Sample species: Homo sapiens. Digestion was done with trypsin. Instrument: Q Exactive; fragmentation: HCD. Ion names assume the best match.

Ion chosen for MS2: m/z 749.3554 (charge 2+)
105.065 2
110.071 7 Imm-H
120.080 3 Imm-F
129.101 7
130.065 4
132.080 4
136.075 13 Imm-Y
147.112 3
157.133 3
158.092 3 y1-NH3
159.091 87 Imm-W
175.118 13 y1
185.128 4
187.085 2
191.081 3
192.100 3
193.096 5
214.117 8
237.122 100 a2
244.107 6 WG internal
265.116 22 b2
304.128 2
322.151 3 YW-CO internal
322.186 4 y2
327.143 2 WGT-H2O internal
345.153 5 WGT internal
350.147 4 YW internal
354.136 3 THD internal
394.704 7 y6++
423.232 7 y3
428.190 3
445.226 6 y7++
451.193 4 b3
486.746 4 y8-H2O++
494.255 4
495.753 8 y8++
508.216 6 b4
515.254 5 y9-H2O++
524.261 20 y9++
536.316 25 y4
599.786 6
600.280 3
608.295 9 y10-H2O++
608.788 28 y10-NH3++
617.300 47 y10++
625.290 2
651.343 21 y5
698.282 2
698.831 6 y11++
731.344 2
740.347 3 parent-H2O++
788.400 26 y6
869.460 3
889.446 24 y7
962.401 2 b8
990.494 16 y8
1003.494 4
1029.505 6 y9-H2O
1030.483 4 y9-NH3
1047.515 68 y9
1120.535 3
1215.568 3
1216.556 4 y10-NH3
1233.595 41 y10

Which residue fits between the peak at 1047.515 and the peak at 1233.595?
The gap amounts to 186.080; the matching residue is tryptophan (W) at residue mass 186.079.

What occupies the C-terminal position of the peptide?
It is arginine (R).

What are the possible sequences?
TYWGTTHDLTFR
Probability: 0.99